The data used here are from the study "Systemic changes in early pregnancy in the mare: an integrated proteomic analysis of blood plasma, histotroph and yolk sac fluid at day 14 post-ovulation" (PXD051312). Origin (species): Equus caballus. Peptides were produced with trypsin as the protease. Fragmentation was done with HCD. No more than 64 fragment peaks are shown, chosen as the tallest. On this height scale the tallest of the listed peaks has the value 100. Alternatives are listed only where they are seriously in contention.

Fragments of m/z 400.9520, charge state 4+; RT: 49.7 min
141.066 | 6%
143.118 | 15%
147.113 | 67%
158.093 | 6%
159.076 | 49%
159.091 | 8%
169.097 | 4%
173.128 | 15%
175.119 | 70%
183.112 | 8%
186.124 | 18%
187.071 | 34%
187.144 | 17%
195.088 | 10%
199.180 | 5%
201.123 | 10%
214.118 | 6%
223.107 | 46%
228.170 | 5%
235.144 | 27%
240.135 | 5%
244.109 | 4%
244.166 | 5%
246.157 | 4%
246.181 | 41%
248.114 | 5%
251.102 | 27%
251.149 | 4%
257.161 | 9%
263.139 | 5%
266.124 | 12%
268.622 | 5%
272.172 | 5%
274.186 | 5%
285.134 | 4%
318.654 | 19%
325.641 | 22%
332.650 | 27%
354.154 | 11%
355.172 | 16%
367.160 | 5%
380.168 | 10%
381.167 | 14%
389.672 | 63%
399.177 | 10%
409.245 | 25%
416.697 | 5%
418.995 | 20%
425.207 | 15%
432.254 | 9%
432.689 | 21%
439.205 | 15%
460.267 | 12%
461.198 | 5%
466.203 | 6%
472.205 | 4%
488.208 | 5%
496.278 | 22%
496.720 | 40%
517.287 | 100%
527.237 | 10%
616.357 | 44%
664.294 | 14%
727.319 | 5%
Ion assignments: y1+ +K = 147.113, y2+ +V = 246.181, y3+ +Y = 409.245, y4+ +S = 496.278, b3+ +AGH = 266.124, b4+ +N = 380.168, b5+ +F = 527.237, b6+ +H = 664.294, b6++ = 332.650, b7++ +N = 389.672, b8++ +V = 439.205, b9++ +D = 496.720, y2-H2O+ = 228.170, b3-H2O+ = 248.114, b9-NH3++ = 488.208, int HNF = 399.177, int HNVD = 466.203
Proposed peptide: AGHNFHNVDLSYVK, almost certain, 99%
PTMs: none; Molecular formula: C72H105N21O21; Precursor error: -0.3 ppm; Matched intensity: 33%; Backbone bonds with an ion: 11 of 13; Protein: Cathepsin B (CTSB, A0A3Q2LB56); Location: 87-100